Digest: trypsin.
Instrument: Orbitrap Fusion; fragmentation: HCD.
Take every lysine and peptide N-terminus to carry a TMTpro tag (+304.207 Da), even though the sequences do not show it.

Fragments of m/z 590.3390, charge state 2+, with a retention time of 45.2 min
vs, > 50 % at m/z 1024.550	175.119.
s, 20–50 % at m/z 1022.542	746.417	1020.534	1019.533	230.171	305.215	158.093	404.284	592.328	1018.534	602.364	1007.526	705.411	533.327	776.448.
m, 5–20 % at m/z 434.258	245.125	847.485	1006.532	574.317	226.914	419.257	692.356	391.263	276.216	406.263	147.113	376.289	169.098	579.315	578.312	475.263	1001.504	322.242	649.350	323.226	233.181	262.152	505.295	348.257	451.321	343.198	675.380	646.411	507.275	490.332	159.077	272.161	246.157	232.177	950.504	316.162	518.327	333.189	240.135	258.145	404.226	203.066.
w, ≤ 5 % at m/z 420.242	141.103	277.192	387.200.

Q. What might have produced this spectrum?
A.
  EASLAAASR (confidence 0.99)

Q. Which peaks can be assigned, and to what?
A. 158.093: y1-17, 175.119: y1, 245.125: y2-17, 262.152: y2, 272.161: int ASL, 305.215: whole tag, 316.162: y3-17, 333.189: y3, 343.198: int ASLA, 387.200: y4-17, 404.226: y4, 406.263: a1, 434.258: b1, 475.263: y5, 505.295: b2, 574.317: b3-18, 592.328: b3, 675.380: y7, 705.411: b4, 746.417: y8, 776.448: b5, 847.485: b6